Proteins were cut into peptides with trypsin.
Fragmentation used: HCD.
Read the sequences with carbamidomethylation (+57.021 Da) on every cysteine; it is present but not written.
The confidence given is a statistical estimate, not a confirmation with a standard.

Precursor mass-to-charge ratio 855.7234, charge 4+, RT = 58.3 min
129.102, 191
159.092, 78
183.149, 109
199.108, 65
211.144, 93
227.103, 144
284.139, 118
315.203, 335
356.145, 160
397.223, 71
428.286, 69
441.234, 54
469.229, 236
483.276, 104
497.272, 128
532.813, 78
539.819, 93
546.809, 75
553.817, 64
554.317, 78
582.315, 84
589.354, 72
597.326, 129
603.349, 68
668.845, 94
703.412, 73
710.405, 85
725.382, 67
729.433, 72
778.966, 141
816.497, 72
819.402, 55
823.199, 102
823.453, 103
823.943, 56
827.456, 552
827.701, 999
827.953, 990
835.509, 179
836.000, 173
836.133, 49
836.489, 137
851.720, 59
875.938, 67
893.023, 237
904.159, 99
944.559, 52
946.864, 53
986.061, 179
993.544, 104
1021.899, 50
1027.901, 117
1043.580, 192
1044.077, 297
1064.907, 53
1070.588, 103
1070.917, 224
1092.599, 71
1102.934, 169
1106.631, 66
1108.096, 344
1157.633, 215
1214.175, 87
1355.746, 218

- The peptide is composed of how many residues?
  Peptide length = 28 residues.

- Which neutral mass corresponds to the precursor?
  It is 3418.864 Da, since (m/z − 1.00728) × 4 gives that value.

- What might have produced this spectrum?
  1. IPEELKPWLVEDWDLVTRQKQLFQLPAK	99%

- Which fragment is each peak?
  m/z 315.203: y3
m/z 428.286: y4
m/z 703.412: y6
m/z 816.497: y7
m/z 944.559: y8
m/z 729.433: y12²⁺
m/z 778.966: y13²⁺
m/z 835.509: y14²⁺
m/z 893.023: y15²⁺
m/z 986.061: y16²⁺
m/z 1043.580: y17²⁺
m/z 1108.096: y18²⁺
m/z 1157.633: y19²⁺
m/z 1214.175: y20²⁺
m/z 1355.746: y22²⁺
m/z 904.159: y22³⁺
m/z 946.864: y23³⁺
m/z 1070.588: y26³⁺
m/z 1102.934: y27³⁺
m/z 827.456: y27⁴⁺
m/z 211.144: b2
m/z 469.229: b4
m/z 582.315: b5
m/z 710.405: b6
m/z 993.544: b8
m/z 497.272: b8²⁺
m/z 1106.631: b9
m/z 553.817: b9²⁺
m/z 603.349: b10²⁺
m/z 725.382: b12²⁺
m/z 875.938: b14²⁺
m/z 129.102: y1-H2O
m/z 183.149: a2
m/z 441.234: a4
m/z 554.317: a5
m/z 199.108: internal PE-CO
m/z 227.103: internal PE
m/z 284.139: internal PW
m/z 356.145: internal PEE
m/z 397.223: internal PWL
m/z 597.326: internal PEELK
m/z 159.092: imm(W)
m/z 827.701: y27⁴⁺ M+1
m/z 827.953: y27⁴⁺ M+2
m/z 1044.077: y17²⁺ M+1
m/z 1070.917: y26³⁺ M+1